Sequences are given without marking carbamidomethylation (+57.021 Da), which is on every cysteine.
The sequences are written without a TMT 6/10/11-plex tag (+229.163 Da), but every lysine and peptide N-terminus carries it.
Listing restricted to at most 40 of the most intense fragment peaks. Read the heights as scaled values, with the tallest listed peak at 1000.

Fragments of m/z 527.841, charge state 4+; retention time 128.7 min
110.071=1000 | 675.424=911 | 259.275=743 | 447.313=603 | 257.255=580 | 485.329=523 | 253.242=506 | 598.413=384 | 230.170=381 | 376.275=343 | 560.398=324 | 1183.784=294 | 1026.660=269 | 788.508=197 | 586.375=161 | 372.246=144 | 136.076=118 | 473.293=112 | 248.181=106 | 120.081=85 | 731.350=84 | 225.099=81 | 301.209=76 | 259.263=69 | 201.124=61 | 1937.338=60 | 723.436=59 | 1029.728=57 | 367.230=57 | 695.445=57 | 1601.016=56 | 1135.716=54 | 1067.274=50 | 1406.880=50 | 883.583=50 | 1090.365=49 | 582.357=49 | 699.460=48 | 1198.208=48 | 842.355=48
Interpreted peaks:
m/z 110.07: imm H
m/z 230.17: intact tag
m/z 301.21: b1
m/z 372.25: b2
m/z 376.28: y1
m/z 447.31: y2
m/z 473.29: internal-KD
m/z 485.33: b3
m/z 560.40: y3
m/z 586.38: internal-LKD
m/z 598.41: b4
m/z 675.42: y4
m/z 699.46: internal-ILKD
m/z 723.44: internal-LKDH
m/z 788.51: y5
m/z 1183.78: b7
Best match: AALILKDHIDIAK, probability 99%
PTMs: only the fixed ones | Monoisotopic mass: 2107.3337 Da | Bond coverage: 10 of 12 | Stretches of unproven order: L5-D7

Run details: The sample was prepared from Mytilus galloprovincialis. Experimental condition: run type: fraction series; material: gills; mixed conditions: control, solvent control (acetone) and TDCPP 10 µg/L at 7 and 28 days; extract: high pH reversed-phase peptide fraction; fraction: fraction 7. The proteins had been digested by trypsin. The spectra were recorded on LTQ Orbitrap Elite.